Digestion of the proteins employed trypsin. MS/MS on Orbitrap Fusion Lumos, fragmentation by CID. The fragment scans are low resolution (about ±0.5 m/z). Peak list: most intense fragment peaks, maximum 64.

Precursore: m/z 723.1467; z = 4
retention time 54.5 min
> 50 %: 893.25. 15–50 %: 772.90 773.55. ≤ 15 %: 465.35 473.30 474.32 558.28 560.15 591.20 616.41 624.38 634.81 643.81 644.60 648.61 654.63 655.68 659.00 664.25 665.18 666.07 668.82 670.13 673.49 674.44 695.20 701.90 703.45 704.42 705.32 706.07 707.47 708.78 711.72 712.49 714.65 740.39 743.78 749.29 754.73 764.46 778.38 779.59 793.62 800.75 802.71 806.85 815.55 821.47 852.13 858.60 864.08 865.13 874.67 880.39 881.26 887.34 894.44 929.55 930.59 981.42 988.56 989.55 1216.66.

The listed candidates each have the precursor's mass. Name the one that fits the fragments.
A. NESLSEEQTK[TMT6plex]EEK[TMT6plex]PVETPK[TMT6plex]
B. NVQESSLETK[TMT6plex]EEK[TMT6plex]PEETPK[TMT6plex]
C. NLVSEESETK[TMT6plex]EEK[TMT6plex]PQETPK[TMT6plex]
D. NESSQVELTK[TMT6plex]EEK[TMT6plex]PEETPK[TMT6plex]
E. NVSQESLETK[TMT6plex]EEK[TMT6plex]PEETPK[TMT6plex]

The answer is E, NVSQESLETK[TMT6plex]EEK[TMT6plex]PEETPK[TMT6plex].

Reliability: 99%
Assigned peaks: y2 = 473.30, y2 13C = 474.32, b13^3 = 654.63, b10-H2O^2 = 664.25, b10^2 = 673.49, y4 = 703.45, y12^3 = 711.72, b7-H2O = 740.39, y9^2 or b16^3 = 772.90, y14^3 = 778.38, y15^3 = 821.47, y16^3 = 864.08, b8 = 887.34, y17^3 = 893.25, y6 = 929.55, y6 13C = 930.59, b13^2 = 981.42, b9 = 988.56